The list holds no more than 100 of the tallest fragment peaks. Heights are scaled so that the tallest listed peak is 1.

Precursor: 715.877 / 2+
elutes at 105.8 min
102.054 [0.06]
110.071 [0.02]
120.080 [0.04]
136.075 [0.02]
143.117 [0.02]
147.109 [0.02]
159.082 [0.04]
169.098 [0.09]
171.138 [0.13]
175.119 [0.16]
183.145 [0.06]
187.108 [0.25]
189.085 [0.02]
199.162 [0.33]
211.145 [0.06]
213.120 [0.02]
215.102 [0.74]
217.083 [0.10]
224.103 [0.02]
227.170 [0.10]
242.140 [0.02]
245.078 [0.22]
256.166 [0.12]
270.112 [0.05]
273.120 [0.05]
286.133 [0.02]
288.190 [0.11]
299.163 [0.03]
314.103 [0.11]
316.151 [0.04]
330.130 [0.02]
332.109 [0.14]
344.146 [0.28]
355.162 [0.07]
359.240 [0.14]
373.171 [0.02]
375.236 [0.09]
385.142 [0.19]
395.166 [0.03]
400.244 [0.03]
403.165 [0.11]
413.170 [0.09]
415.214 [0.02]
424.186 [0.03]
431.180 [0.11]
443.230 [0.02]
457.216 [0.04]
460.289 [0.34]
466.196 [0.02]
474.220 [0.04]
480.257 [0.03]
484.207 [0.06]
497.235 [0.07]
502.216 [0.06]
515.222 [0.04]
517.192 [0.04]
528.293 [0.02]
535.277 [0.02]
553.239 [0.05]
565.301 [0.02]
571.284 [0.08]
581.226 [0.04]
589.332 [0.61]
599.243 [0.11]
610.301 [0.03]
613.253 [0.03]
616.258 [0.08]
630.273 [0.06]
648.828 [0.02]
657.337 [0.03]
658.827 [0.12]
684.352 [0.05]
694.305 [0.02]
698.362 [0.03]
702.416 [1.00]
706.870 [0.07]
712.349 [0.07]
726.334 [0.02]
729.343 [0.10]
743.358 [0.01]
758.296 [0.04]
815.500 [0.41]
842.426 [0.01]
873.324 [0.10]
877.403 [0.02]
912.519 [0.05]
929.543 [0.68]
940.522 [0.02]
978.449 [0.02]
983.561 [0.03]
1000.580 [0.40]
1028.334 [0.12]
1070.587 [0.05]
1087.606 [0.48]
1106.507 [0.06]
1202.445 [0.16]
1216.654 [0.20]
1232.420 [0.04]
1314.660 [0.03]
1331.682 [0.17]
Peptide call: VDESANLLETALR - confident, 99%
Explained intensity: 66% | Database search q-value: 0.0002 | Measured neutral mass: 1429.739 Da | Stretches of unproven order: A11-L12
Labelled peaks: 175.12: y1 | 359.24: y3 | 460.29: y4 | 589.33: y5 | 702.42: y6 | 815.50: y7 | 929.54: y8 | 1000.58: y9 | 1087.61: y10 | 1216.65: y11 | 1331.68: y12 | 215.10: b2 | 344.15: b3 | 431.18: b4 | 502.22: b5 | 616.26: b6 | 729.34: b7 | 842.43: b8 | 912.52: y8-NH3 | 983.56: y9-NH3 | 1070.59: y10-NH3 | 1314.66: y12-NH3 | 657.34: y12-H2O++ | 413.17: b4-H2O | 484.21: b5-H2O | 187.11: a2 | 316.15: a3 | 474.22: a5 | 706.87: p-H2O++ | 217.08: internal-ES | 245.08: internal-DE | 273.12: internal-SAN | 332.11: internal-DES | 102.05: immonium E

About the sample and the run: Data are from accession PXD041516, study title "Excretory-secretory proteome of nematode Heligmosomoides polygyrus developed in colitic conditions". The sample under study is from Heligmosomoides polygyrus bakeri. Experimental condition: material: excretory-secretory products; time: L4 stage (6 days post infection). Proteolysis was carried out with trypsin. MS used: LTQ Orbitrap Elite.